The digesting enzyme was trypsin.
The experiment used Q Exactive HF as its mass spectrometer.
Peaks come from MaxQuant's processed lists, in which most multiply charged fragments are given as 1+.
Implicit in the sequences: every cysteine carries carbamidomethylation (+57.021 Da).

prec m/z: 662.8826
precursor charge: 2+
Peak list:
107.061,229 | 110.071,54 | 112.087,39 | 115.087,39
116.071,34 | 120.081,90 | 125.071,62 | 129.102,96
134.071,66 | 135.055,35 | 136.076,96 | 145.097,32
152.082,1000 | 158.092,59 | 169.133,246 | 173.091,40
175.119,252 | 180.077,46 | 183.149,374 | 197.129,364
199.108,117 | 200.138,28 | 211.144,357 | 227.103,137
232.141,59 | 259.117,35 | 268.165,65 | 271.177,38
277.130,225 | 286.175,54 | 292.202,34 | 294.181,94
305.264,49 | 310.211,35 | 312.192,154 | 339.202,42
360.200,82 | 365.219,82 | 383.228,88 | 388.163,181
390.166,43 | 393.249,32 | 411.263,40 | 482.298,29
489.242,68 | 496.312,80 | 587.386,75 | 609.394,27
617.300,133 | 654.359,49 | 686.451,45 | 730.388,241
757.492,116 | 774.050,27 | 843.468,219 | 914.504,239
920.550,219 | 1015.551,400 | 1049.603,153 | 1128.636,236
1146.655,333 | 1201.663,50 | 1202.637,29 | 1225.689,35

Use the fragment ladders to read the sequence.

The precursor is at m/z 662.8826, its charge is 2+, and its neutral mass is 1323.751 Da.

Reading from the C-terminal end, the y series starts at water plus a proton (19.018):
y1 175.119: +156.101 = R
y2 232.141: +57.022 = G
y3 360.200: +128.059 = Q
y4 489.242: +129.042 = E
y5 617.300: +128.058 = Q
y6 730.388: +113.088 = L/I
y7 843.468: +113.080 = L/I
y8 914.504: +71.036 = A
y9 1015.551: +101.047 = T
y10 1128.636: +113.085 = L/I
y11 1225.689: +97.053 = P
What remains between the final y ion and the whole peptide (MH+)? 99.07 = V

Stepping through the b ions from the N-terminus, beginning from a proton (1.007):
b2 197.129: +196.122 = tentatively P + V, order unknown
b3 310.211: +113.082 = L/I
b4 411.263: +101.052 = T
b5 482.298: +71.035 = A

The match is VPLTALLQEQGR (calculated mass 1323.751 Da). The masses do not tell L from I, so that choice is not read from the ladders.

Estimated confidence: high, 99%
Fragment ions: 1015.551 -> y9, 197.129 -> b2, 175.119 -> y1, 169.133 -> a2, 730.388 -> y6, 914.504 -> y8, 1128.636 -> y10, 843.468 -> y7, 312.192 -> internal PLT, 617.300 -> y5, 294.181 -> internal PLT-H2O, 383.228 -> internal PLTA, 360.200 -> y3, 496.312 -> internal PLTAL, 489.242 -> y4, 268.165 -> internal LTA-H2O, 158.092 -> y1-NH3, 232.141 -> y2, 286.175 -> internal LTA, 411.263 -> b4, 112.087 -> immonium R-NH3, 1225.689 -> y11, 310.211 -> b3, 292.202 -> b3-H2O, 393.249 -> b4-H2O, 482.298 -> b5, 609.394 -> internal PLTALL